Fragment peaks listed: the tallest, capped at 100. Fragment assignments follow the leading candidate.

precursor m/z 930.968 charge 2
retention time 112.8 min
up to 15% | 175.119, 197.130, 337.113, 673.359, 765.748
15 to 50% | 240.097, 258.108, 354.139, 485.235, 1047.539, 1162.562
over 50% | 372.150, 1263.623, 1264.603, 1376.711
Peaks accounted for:
175.119	y_1
673.359	y_6
1047.539	y_10
1162.562	y_11
1263.623	y_12
1376.711	y_13
258.108	b_2
372.150	b_3
485.235	b_4
240.097	b_2-H2O
354.139	b_3-H2O
Best candidate: [+42.0106]-SQNIITDSSSLNAEAIR (0.85)
Elemental formula: C76H129N23O31 | Monoisotopic mass: 1859.9225 Da | Share of listed intensity explained: 84% | Backbone bonds with an ion: 8 of 16 | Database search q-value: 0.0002 | Source protein: Spectrin beta chain, non-erythrocytic 1 (Sptbn1, Q62261) | Position in protein: 1548-1564 | Taxon: Mus musculus | Precursor neutral mass: 1859.921 Da | Order taken from the database: S1-Q2, S8-L11, N12-I16

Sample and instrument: The sample material stems from Mus musculus. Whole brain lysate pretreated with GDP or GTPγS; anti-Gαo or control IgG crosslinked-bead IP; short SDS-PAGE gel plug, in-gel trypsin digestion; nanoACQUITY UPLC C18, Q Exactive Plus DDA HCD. Sample details: material: whole brain lysate immunoprecipitate; treatment: control IgG IP; extract: gel plug in-gel tryptic digest. Enzyme: trypsin. Run on Q Exactive Plus, fragmented with HCD.